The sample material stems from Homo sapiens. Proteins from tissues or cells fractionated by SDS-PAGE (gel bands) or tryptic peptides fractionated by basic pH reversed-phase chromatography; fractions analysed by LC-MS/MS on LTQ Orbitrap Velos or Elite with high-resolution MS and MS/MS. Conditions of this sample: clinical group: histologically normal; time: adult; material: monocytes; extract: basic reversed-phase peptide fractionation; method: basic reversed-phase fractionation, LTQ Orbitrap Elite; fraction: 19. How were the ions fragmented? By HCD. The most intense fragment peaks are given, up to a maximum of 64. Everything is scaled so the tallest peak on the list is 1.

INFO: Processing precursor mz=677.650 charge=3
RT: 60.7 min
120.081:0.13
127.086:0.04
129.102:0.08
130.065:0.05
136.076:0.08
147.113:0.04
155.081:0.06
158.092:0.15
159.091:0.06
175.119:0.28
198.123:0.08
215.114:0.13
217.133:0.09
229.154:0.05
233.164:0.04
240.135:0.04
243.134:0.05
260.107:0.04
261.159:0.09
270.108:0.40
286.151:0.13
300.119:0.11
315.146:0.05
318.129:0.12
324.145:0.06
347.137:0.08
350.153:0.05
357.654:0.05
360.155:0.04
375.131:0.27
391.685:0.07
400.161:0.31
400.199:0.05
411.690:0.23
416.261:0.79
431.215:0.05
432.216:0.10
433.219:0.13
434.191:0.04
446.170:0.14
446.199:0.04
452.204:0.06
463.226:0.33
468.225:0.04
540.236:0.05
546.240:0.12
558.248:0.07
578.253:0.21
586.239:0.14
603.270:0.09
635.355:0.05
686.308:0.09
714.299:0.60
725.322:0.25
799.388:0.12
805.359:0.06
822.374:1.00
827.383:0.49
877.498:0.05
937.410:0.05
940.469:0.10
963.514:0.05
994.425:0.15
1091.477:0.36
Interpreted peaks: y1 175.119; y4 463.226; y5 578.253; y6 725.322; y7 822.374; y7^2 411.690; y9 994.425; y10 1091.477; y10^2 546.240; b3 400.161; b4 586.239; b5 714.299; b5^2 357.654; b6 827.383; b7 940.469; y1-17 158.092; y4-17 446.199; a4 558.248; a5 686.308; a6 799.388; internal-PG-28 127.086; internal-PG 155.081; internal-PGD 270.108; internal-WQ 315.146; internal-HW 324.145; internal-DPF 360.155; internal-HWQ 452.204; imm F 120.081; imm W 159.091
Peptide call: FDHWQILPGDPFDNSSR
Match probability: 99%
Alternatives: none
Chemical formula: C92H127N25O28 | Calculated monoisotopic mass: 2029.9282 Da | Share of listed intensity explained: 64% | Bonds covered: 11 of 16 | Species: Homo sapiens | Residues the ladder does not order: F1-H3, G9-D10, N14-S16